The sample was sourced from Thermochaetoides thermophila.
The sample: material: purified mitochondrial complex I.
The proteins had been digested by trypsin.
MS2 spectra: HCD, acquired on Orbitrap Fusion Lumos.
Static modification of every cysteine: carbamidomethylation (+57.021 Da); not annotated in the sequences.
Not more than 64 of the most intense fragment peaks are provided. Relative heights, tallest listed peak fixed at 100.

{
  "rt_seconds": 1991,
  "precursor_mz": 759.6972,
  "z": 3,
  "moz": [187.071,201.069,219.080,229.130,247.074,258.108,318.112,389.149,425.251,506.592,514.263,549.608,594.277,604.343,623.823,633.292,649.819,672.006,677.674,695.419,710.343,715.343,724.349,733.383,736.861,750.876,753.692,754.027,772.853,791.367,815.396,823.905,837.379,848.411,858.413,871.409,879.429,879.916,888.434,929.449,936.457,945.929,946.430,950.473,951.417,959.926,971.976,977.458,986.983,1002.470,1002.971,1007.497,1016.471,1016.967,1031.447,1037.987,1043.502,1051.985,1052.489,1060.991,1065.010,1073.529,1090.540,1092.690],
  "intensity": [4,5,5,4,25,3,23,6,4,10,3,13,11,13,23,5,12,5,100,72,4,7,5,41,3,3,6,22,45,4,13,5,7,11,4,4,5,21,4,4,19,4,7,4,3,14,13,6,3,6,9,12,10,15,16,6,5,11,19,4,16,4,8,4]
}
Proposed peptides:
#1 MDAAIEERDRLEDESSALAR | 0.99
Modified residues: none
Monoisotopic mass: 2276.0703 Da
Cleavages seen: 15 of 19
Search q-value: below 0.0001
From protein: GRIP domain-containing protein (CTHT_0011310, G0S0U9)
Precursor neutral mass: 2276.070 Da
Order not shown by the fragments: E7-D9, S15-A17
Annotation: 604.343 -> y6 | 733.383 -> y7 +E | 848.411 -> y8 +D | 977.458 -> y9 +E | 1090.540 -> y10 +L | 623.823 -> y11++ +R | 823.905 -> y14++ +ERD | 888.434 -> y15++ +E | 677.674 -> y18+++ +AAI | 1073.529 -> y19++ +D | 247.074 -> b2 +MD | 318.112 -> b3 +A | 389.149 -> b4 +A | 1031.447 -> b9 | 594.277 -> b10++ +R | 715.343 -> b12++ +LE | 772.853 -> b13++ +D | 837.379 -> b14++ +E | 959.926 -> b17++ +SSA | 1016.471 -> b18++ +L | 1051.985 -> b19++ +A | 229.130 -> y2-NH3 | 750.876 -> y13-NH3++ | 815.396 -> y14-NH3++ | 879.429 -> y15-H2O++ | 879.916 -> y15-NH3++ | 936.457 -> y16-NH3++ | 971.976 -> y17-NH3++ | 1007.497 -> y18-NH3++ | 1065.010 -> y19-NH3++ | 951.417 -> b17-NH3++ | 219.080 -> a2 | 753.692 -> p-H2O+++ | 754.027 -> p-NH3+++ | 187.071 -> internal DA | 258.108 -> internal DAA | 514.263 -> internal DRLE | 1016.967 -> b18++ isotope | 1052.489 -> b19++ isotope